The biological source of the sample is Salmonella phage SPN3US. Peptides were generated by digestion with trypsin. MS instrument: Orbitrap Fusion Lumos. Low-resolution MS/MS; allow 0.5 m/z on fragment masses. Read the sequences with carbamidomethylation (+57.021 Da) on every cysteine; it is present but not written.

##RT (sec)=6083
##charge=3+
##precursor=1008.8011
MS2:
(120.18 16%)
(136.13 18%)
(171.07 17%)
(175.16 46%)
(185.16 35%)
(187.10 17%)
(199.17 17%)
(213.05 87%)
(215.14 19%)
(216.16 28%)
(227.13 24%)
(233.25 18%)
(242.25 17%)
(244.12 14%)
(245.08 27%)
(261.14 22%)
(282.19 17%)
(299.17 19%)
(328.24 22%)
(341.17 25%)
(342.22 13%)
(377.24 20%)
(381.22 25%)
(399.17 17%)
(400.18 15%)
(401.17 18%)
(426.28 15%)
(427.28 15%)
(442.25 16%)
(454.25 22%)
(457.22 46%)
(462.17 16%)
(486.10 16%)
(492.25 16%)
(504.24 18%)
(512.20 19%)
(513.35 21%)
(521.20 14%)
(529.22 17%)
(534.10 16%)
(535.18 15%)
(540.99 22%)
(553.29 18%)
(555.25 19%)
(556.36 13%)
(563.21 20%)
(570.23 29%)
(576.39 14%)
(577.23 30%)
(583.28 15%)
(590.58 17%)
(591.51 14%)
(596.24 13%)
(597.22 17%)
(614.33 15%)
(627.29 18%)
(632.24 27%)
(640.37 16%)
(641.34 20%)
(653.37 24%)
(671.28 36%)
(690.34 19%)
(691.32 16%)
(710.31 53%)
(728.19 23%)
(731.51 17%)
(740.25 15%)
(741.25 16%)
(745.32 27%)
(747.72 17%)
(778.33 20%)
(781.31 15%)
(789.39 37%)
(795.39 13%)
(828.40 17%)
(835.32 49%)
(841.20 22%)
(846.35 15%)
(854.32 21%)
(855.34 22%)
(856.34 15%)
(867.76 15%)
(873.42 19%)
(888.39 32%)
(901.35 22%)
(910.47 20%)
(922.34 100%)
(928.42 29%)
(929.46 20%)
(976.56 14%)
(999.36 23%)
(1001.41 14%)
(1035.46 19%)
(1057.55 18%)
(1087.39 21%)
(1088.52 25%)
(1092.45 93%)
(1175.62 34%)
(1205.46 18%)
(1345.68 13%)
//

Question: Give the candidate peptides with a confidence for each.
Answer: MEDQQLQTLGEVMTNTLGISGSQADSDR
P(correct): 99%

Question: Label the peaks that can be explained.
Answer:
  175.16 y1
  377.24 y3
  492.25 y4
  563.21 y5
  691.32 y6
  778.33 y7
  835.32 y8
  922.34 y9
  1035.46 y10
  1092.45 y11
  1205.46 y12
  261.14 b2
  504.24 b4
  632.24 b5
  745.32 b6
  873.42 b7
  910.47 b16++
  855.34 b7-H2O

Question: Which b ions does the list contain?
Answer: b2, b4, b5, b6, b7 and b16.